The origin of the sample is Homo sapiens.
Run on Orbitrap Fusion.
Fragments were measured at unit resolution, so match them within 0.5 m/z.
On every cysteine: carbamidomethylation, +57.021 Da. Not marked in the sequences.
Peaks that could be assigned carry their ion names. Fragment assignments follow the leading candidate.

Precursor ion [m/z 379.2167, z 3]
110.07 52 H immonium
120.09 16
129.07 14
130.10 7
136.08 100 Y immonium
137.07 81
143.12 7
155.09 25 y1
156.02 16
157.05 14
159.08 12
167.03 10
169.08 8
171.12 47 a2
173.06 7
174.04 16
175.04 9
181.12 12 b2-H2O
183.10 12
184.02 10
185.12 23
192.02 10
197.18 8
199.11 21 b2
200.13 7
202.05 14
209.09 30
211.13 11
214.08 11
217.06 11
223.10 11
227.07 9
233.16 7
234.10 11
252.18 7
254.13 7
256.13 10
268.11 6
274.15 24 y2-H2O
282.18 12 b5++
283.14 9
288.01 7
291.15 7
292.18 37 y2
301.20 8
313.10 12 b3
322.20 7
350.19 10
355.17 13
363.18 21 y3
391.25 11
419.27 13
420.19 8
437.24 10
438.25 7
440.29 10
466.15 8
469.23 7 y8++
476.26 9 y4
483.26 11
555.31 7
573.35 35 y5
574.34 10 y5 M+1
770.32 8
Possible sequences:
- VVNSYPLAHK[Label:13C(6)15N(2)]	0.99
PTMs: a heavy SILAC label on K10; Chemical formula: C46[13C]6H82N12[15N]2O14; Mass error: +0.5 ppm; Matched intensity: 42%; Backbone bonds with an ion: 7 of 9; Protein's organism: Homo sapiens; Precursor neutral mass: 1134.628 Da; Residues whose order the peaks leave open: S4-Y5